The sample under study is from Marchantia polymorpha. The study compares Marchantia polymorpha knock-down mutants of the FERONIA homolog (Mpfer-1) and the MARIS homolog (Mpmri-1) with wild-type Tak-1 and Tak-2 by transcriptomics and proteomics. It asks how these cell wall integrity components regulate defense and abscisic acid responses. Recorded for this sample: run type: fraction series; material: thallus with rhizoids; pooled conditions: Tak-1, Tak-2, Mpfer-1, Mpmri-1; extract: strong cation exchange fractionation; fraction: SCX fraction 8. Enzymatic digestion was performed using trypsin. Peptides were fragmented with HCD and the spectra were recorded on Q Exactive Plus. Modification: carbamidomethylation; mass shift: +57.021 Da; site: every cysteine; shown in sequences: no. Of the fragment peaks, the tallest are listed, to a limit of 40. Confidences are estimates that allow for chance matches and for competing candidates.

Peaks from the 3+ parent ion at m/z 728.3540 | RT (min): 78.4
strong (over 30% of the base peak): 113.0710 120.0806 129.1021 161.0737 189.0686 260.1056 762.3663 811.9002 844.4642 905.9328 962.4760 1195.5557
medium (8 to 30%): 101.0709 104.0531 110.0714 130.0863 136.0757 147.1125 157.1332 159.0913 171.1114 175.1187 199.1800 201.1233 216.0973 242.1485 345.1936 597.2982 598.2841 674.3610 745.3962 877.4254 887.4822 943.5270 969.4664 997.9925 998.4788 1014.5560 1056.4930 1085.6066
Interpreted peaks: 175.1187 (y(1)), 597.2982 (y(5)), 969.4664 (y(8)), 1195.5557 (y(10)), 598.2841 (y(10)^2+), 762.3663 (y(13)^2+), 811.9002 (y(14)^2+), 877.4254 (y(15)^2+), 905.9328 (y(16)^2+), 962.4760 (y(17)^2+), 997.9925 (y(18)^2+), 189.0686 (b(2)), 260.1056 (b(3)), 161.0737 (a(2)), 171.1114 (int. LG), 216.0973 (int. SQ), 242.1485 (int. QL), 101.0709 (Q immonium), 104.0531 (M immonium), 120.0806 (F immonium)
Assignment: GMALGMVSQLPEKDETSFSR
How sure: very high
Formula: C92H151N25O32S2
Theoretical neutral mass: 2182.0398 Da
Precursor mass error: +0.2 ppm
Explained intensity: 64%
Protein match: AAA+ ATPase domain-containing protein (AXG93_2752s1710, A0A176VWA3)
Protein positions: 530-549